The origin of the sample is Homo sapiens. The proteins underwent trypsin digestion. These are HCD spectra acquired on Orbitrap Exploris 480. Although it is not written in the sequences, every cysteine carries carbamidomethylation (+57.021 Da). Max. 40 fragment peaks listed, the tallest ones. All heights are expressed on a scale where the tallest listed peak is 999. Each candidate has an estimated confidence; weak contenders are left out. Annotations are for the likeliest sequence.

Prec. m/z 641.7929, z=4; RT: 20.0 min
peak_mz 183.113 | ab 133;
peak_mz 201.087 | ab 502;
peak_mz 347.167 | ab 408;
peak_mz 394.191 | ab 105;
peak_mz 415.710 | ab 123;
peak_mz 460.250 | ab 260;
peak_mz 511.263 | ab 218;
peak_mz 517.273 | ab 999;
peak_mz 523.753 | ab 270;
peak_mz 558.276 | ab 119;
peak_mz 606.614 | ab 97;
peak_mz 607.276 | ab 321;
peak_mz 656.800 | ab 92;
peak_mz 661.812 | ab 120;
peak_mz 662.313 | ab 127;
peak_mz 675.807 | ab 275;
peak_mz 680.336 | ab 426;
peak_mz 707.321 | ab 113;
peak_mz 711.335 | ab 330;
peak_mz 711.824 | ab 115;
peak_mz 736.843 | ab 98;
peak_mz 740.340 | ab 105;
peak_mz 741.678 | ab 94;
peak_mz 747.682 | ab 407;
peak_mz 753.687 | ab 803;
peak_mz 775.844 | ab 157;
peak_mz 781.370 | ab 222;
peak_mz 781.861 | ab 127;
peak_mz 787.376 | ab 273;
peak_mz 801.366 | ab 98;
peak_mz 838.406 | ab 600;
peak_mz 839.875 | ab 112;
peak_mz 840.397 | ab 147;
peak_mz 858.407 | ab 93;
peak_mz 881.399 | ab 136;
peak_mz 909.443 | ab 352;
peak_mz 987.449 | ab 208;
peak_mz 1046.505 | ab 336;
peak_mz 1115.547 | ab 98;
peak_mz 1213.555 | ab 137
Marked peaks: -
Proposed peptide: no reliable match
Measured neutral mass: 2563.142 Da